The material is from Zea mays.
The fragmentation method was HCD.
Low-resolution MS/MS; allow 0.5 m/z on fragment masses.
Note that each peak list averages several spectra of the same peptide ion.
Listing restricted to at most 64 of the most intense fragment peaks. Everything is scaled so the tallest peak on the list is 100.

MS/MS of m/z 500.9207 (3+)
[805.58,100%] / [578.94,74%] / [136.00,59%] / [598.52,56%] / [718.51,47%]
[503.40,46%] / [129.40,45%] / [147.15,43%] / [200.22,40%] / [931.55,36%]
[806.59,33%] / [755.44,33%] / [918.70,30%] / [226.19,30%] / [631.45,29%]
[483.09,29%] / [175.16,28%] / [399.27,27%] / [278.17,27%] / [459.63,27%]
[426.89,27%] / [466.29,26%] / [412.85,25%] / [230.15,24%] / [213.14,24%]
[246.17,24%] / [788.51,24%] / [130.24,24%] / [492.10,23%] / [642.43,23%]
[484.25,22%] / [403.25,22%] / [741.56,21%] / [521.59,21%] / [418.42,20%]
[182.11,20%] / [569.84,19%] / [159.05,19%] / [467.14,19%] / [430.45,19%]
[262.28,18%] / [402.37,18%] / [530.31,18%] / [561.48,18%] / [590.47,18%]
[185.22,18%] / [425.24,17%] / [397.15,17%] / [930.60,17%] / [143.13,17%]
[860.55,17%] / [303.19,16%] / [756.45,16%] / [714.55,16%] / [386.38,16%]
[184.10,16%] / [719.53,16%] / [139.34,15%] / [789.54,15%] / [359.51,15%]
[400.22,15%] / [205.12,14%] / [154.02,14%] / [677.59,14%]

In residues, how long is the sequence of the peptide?
The peptide is 14 residues long.

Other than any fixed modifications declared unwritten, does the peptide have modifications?
Yes, namely oxidation on M3.

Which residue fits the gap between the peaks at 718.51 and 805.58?
A difference of 87.07 is observed; it matches serine (S), residue mass 87.03.

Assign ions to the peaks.
147.15 y1 | 303.19 y2 | 402.37 y3 | 503.40 y4 | 631.45 y5 | 718.51 y6 | 805.58 y7 | 403.25 y7 2+ | 918.70 y8 | 569.84 y10 2+ | 598.52 y11 2+ | 159.05 b2 | 788.51 y7-NH3 | 426.89 b9-H2O 2+ | 278.17 a3 | 136.00 imm(Y) | 719.53 y6 isotope | 789.54 y7-NH3 isotope | 806.59 y7 isotope

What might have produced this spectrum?
ASM[Oxidation]GGYISSQTVRK
Est. probability: 0.99

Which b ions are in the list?
b2.

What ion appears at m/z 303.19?
The peak at m/z 303.19 belongs to y2, i.e. the last 2 residues (RK), charge 1+.